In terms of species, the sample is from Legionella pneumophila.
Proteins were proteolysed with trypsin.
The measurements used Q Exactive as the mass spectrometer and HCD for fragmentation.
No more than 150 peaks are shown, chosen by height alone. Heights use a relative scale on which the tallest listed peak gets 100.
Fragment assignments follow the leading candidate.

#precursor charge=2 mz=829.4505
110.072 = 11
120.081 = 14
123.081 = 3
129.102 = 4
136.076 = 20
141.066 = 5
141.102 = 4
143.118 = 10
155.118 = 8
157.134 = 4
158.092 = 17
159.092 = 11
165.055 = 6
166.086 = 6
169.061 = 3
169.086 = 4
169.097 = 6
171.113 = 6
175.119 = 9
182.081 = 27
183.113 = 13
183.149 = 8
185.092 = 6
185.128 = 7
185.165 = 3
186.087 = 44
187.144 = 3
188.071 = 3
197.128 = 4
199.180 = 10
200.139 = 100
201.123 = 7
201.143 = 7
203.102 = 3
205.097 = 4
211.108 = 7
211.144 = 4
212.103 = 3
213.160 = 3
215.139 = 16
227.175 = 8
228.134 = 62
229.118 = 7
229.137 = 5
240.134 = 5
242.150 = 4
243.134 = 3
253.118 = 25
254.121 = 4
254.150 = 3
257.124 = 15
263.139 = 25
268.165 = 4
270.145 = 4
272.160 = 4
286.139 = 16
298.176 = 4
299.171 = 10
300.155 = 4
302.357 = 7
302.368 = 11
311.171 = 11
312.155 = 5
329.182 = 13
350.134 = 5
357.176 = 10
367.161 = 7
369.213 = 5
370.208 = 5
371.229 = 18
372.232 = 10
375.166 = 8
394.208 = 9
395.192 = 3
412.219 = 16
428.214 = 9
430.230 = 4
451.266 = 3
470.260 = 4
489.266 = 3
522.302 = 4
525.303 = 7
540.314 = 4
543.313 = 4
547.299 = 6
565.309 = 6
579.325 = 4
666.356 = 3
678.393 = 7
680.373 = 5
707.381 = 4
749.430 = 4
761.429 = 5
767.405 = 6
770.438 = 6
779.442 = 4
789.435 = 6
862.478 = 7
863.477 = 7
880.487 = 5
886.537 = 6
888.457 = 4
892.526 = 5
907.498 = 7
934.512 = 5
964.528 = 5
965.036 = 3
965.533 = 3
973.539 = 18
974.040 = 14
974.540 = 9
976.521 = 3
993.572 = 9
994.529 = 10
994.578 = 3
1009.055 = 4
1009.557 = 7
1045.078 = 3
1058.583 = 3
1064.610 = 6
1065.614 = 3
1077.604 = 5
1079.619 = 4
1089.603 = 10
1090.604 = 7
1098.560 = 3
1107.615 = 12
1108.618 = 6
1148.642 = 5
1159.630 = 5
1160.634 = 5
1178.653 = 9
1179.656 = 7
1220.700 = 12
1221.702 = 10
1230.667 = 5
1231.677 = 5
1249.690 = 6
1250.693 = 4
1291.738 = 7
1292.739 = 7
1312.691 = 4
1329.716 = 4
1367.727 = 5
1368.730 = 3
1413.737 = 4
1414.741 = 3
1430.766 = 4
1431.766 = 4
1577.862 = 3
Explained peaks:
  200.139 a2
  228.134 b2
  186.087 int AN
  182.081 y1
  253.118 y2
  136.076 imm(Y)
  158.092 int AN-CO
  412.219 b4-H2O
  215.139 int LT
  257.124 int ANA
  329.182 b3
  183.113 int SI-H2O
  1107.615 b10
  1220.700 b11
  110.072 imm(H)
  311.171 b3-H2O
  299.171 int IAN
  1221.702 b11 13C
  199.180 int II-CO
  1089.603 b10-H2O
  994.529 b9
  227.175 int II
  185.128 int IA
  525.303 b5-H2O
  201.123 int SI
  367.161 y3
  1090.604 b10-H2O 13C
  1291.738 b12
  1292.739 b12 13C
  907.498 b8
  211.108 b2-NH3
  201.143 a2 13C
  1108.618 b10 13C
  185.092 int TT-H2O
  770.438 b7
  350.134 y3-NH3
  312.155 b3-NH3
  370.208 int IANA
  229.137 b2 13C
  1430.766 y13
  157.134 int IA-CO
  197.128 int LT-H2O
  543.313 b5
  1431.766 y13 13C
  1312.691 y12-NH3
  430.230 b4
  888.457 y8
  1413.737 y13-NH3
  1329.716 y12
  1079.619 a10
  254.121 y2 13C
  451.266 int IHSI
  976.521 b9-H2O
  187.144 int LT-CO
  203.102 int TT
  1098.560 y10-NH3
  1414.741 y13-NH3 13C
Plausible peptides: {"NLTTINIHSIIANAY": 0.99}
Chemical formula: C74H120N20O23; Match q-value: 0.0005; Source protein: Putative lipoprotein (plpA, Q8RNQ4); Residues: 109-123; Protein's organism: Legionella pneumophila; Precursor neutral mass: 1656.886 Da